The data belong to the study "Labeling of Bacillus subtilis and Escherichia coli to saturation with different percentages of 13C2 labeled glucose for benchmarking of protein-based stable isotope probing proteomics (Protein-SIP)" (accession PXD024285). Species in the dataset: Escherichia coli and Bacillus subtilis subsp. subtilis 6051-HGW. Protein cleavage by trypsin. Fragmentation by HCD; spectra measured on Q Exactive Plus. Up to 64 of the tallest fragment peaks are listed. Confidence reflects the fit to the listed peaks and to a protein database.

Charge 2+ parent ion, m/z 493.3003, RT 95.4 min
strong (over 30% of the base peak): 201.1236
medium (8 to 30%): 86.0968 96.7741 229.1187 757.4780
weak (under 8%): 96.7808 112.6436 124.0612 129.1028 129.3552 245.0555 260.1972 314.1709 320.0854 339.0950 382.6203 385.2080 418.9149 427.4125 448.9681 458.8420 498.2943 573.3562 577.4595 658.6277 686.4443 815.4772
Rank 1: DIALEALIK, 85%; or LGELLEALK, 10%
Different peptides fit this precursor.
Modifications: none | Elemental formula: C45H80N10O14 | Precursor error: +0.5 ppm | Cleavages seen: 4 of 8 | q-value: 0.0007 | Protein: Probable ribosomal RNA small subunit methyltransferase B (rsmB, P94464) | Location: 8-16 | Taxon: Bacillus subtilis | Observed mass: 984.586 Da
Identified fragments, assuming the first: [(86.0968, "imm L/I"), (129.1028, "y1-H2O"), (201.1236, "a2"), (229.1187, "b2"), (260.1972, "y2"), (314.1709, "internal-ALE"), (385.2080, "internal-ALEA"), (573.3562, "y5"), (686.4443, "y6"), (757.4780, "y7")]